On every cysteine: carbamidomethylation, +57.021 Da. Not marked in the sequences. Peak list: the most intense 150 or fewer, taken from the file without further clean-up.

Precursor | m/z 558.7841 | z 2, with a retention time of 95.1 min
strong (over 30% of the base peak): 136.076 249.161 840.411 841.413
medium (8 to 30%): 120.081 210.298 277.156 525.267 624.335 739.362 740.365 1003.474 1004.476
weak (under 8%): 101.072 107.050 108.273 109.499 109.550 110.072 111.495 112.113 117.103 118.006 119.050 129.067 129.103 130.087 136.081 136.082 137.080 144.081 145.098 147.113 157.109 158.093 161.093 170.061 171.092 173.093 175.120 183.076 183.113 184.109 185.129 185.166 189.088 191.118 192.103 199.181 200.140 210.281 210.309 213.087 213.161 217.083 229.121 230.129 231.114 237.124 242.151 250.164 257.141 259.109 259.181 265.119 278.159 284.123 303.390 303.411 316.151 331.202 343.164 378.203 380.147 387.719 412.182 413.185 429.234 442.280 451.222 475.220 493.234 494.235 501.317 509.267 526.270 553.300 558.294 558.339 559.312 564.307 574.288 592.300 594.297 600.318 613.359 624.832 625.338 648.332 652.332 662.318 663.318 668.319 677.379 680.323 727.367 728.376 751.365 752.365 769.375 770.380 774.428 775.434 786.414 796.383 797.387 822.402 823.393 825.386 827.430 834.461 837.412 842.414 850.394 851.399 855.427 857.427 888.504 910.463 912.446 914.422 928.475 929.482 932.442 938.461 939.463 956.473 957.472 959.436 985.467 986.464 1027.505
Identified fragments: no assignments
Sequences that fit: unassigned
Precursor neutral mass: 1115.554 Da

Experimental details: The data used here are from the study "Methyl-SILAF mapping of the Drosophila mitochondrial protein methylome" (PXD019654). The analysed material came from Drosophila melanogaster. Digestion protease: trypsin. The experiment used HCD for fragmentation.